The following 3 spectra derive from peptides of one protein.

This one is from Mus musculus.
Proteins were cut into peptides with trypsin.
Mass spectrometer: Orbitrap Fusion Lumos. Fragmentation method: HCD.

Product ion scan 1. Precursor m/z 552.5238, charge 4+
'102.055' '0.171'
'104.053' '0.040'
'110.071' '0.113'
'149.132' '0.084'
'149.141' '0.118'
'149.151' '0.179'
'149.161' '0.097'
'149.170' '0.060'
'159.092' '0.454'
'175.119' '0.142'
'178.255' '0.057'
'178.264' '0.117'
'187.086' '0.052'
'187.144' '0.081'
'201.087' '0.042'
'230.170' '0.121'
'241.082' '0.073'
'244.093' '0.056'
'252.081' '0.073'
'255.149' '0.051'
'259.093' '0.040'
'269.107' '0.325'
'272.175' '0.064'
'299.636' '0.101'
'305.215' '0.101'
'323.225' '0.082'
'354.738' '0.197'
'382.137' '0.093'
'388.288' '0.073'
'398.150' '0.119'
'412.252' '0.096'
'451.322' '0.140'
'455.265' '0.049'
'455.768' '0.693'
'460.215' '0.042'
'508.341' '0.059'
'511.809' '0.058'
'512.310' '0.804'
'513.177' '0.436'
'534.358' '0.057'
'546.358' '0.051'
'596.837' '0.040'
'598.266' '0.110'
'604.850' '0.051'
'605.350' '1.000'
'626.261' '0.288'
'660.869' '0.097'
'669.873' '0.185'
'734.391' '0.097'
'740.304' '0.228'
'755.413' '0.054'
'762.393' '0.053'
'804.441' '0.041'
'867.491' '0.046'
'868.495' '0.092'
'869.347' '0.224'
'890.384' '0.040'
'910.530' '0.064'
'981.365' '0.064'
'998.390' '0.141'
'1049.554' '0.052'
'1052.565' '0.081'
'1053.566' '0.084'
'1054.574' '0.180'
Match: MHEDINEEWISDK(tmtpro)TR
Confidence: 99%
Interpreted peaks:
'102.055' '0.171' Imm-E
'104.053' '0.040' Imm-M
'110.071' '0.113' Imm-H
'149.132' '0.084' ?
'149.141' '0.118' ?
'149.151' '0.179' ?
'149.161' '0.097' ?
'149.170' '0.060' ?
'159.092' '0.454' Imm-W
'175.119' '0.142' y1
'178.255' '0.057' ?
'178.264' '0.117' ?
'187.086' '0.052' ?
'187.144' '0.081' ?
'201.087' '0.042' ?
'230.170' '0.121' ?
'241.082' '0.073' int. EE-H2O
'244.093' '0.056' int. NE
'252.081' '0.073' ?
'255.149' '0.051' ?
'259.093' '0.040' int. EE
'269.107' '0.325' b2
'272.175' '0.064' ?
'299.636' '0.101' ?
'305.215' '0.101' whole tag
'323.225' '0.082' ?
'354.738' '0.197' y3²⁺
'382.137' '0.093' int. HED
'388.288' '0.073' ?
'398.150' '0.119' b3
'412.252' '0.096' y4²⁺
'451.322' '0.140' ?
'455.265' '0.049' ?
'455.768' '0.693' y5²⁺
'460.215' '0.042' ?
'508.341' '0.059' ?
'511.809' '0.058' ?
'512.310' '0.804' y6²⁺
'513.177' '0.436' b4
'534.358' '0.057' int. K(tmtpro)T
'546.358' '0.051' ?
'596.837' '0.040' y7-NH3²⁺
'598.266' '0.110' a5
'604.850' '0.051' ?
'605.350' '1.000' y7²⁺
'626.261' '0.288' b5
'660.869' '0.097' y8-H2O²⁺
'669.873' '0.185' y8²⁺
'734.391' '0.097' y9²⁺
'740.304' '0.228' b6
'755.413' '0.054' ?
'762.393' '0.053' ?
'804.441' '0.041' ?
'867.491' '0.046' ?
'868.495' '0.092' ?
'869.347' '0.224' b7
'890.384' '0.040' ?
'910.530' '0.064' y5
'981.365' '0.064' b8-NH3
'998.390' '0.141' b8
'1049.554' '0.052' ?
'1052.565' '0.081' ?
'1053.566' '0.084' ?
'1054.574' '0.180' ?

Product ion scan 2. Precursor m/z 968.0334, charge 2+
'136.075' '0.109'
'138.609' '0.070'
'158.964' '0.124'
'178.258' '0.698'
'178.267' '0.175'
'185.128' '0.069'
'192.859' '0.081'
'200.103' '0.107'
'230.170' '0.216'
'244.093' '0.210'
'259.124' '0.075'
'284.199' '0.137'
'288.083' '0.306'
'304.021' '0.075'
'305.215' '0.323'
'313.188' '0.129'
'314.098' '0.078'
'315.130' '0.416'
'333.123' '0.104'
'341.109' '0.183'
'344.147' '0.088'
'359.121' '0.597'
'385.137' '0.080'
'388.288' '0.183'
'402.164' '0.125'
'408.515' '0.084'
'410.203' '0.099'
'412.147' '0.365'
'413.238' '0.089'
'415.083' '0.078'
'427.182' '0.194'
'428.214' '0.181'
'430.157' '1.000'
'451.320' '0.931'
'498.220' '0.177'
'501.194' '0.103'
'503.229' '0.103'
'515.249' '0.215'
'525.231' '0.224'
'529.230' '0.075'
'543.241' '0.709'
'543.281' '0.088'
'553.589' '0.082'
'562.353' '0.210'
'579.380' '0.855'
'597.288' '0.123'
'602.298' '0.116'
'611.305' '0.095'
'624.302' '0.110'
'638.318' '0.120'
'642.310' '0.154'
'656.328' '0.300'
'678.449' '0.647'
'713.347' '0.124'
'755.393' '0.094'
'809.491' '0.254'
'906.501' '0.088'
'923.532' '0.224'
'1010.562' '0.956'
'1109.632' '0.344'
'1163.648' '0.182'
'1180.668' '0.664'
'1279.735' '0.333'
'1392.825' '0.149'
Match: DDGAAILVAVSNMVQK(tmtpro)
Confidence: 99%
Interpreted peaks:
'136.075' '0.109' ?
'138.609' '0.070' ?
'158.964' '0.124' ?
'178.258' '0.698' ?
'178.267' '0.175' ?
'185.128' '0.069' int. AI
'192.859' '0.081' ?
'200.103' '0.107' int. GAA
'230.170' '0.216' ?
'244.093' '0.210' int. DGA
'259.124' '0.075' ?
'284.199' '0.137' int. LVA
'288.083' '0.306' b3
'304.021' '0.075' ?
'305.215' '0.323' whole tag
'313.188' '0.129' int. GAAI
'314.098' '0.078' ?
'315.130' '0.416' int. DGAA
'333.123' '0.104' int. SNM
'341.109' '0.183' b4-H2O
'344.147' '0.088' ?
'359.121' '0.597' b4
'385.137' '0.080' ?
'388.288' '0.183' ?
'402.164' '0.125' a5
'408.515' '0.084' ?
'410.203' '0.099' ?
'412.147' '0.365' b5-H2O
'413.238' '0.089' ?
'415.083' '0.078' ?
'427.182' '0.194' ?
'428.214' '0.181' ?
'430.157' '1.000' b5
'451.320' '0.931' y1
'498.220' '0.177' ?
'501.194' '0.103' ?
'503.229' '0.103' ?
'515.249' '0.215' a6
'525.231' '0.224' b6-H2O
'529.230' '0.075' ?
'543.241' '0.709' b6
'543.281' '0.088' ?
'553.589' '0.082' ?
'562.353' '0.210' y2-NH3
'579.380' '0.855' y2
'597.288' '0.123' ?
'602.298' '0.116' ?
'611.305' '0.095' ?
'624.302' '0.110' ?
'638.318' '0.120' b7-H2O
'642.310' '0.154' ?
'656.328' '0.300' b7
'678.449' '0.647' y3
'713.347' '0.124' ?
'755.393' '0.094' b8
'809.491' '0.254' y4
'906.501' '0.088' y5-NH3
'923.532' '0.224' y5
'1010.562' '0.956' y6
'1109.632' '0.344' y7
'1163.648' '0.182' y8-NH3
'1180.668' '0.664' y8
'1279.735' '0.333' y9
'1392.825' '0.149' y10

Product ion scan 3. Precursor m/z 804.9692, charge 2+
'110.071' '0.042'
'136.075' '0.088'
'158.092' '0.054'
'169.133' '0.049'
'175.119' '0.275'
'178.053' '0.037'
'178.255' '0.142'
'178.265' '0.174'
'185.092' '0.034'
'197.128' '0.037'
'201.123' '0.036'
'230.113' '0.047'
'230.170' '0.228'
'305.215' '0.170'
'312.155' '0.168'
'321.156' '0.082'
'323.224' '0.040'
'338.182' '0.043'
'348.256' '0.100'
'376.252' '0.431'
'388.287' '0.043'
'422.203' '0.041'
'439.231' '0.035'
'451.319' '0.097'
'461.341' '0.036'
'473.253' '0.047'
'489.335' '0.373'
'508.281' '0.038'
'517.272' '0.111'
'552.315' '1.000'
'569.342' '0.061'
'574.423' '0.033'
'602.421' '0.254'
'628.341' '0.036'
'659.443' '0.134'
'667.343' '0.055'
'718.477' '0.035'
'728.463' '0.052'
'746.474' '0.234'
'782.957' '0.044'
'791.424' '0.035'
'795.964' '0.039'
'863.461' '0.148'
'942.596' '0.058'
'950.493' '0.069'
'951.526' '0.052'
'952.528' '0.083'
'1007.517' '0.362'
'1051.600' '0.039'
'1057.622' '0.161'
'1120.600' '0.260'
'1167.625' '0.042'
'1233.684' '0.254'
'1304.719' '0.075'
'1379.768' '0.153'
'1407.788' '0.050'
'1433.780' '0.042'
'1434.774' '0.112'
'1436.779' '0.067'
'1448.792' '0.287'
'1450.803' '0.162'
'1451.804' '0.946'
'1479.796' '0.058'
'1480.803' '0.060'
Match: (tmtpro)-ALIGSPVDLTYR
Confidence: 99%
Interpreted peaks:
'110.071' '0.042' ?
'136.075' '0.088' Imm-Y
'158.092' '0.054' y1-NH3
'169.133' '0.049' int. PV-CO
'175.119' '0.275' y1
'178.053' '0.037' ?
'178.255' '0.142' ?
'178.265' '0.174' ?
'185.092' '0.034' int. SP
'197.128' '0.037' int. PV
'201.123' '0.036' ?
'230.113' '0.047' ?
'230.170' '0.228' ?
'305.215' '0.170' whole tag
'312.155' '0.168' int. PVD
'321.156' '0.082' y2-NH3
'323.224' '0.040' ?
'338.182' '0.043' y2
'348.256' '0.100' a1
'376.252' '0.431' b1
'388.287' '0.043' ?
'422.203' '0.041' y3-NH3
'439.231' '0.035' y3
'451.319' '0.097' ?
'461.341' '0.036' a2
'473.253' '0.047' ?
'489.335' '0.373' b2
'508.281' '0.038' ?
'517.272' '0.111' ?
'552.315' '1.000' y4
'569.342' '0.061' ?
'574.423' '0.033' a3
'602.421' '0.254' b3
'628.341' '0.036' ?
'659.443' '0.134' b4
'667.343' '0.055' y5
'718.477' '0.035' a5
'728.463' '0.052' b5-H2O
'746.474' '0.234' b5
'782.957' '0.044' ?
'791.424' '0.035' ?
'795.964' '0.039' prec-H2O²⁺
'863.461' '0.148' y7
'942.596' '0.058' b7
'950.493' '0.069' y8
'951.526' '0.052' ?
'952.528' '0.083' ?
'1007.517' '0.362' y9
'1051.600' '0.039' ?
'1057.622' '0.161' b8
'1120.600' '0.260' y10
'1167.625' '0.042' ?
'1233.684' '0.254' y11
'1304.719' '0.075' ?
'1379.768' '0.153' ?
'1407.788' '0.050' ?
'1433.780' '0.042' ?
'1434.774' '0.112' ?
'1436.779' '0.067' ?
'1448.792' '0.287' ?
'1450.803' '0.162' ?
'1451.804' '0.946' ?
'1479.796' '0.058' ?
'1480.803' '0.060' ?

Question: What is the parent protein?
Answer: NADH-ubiquinone oxidoreductase 75 kDa subunit, mitochondrial (Ndufs1, Q91VD9).

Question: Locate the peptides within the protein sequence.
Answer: MHEDINEEWISDKTR (277-291), ALIGSPVDLTYR (430-441), DDGAAILVAVSNMVQK (484-499).

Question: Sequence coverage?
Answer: They cover 6% of the protein, 43 of its 727 residues.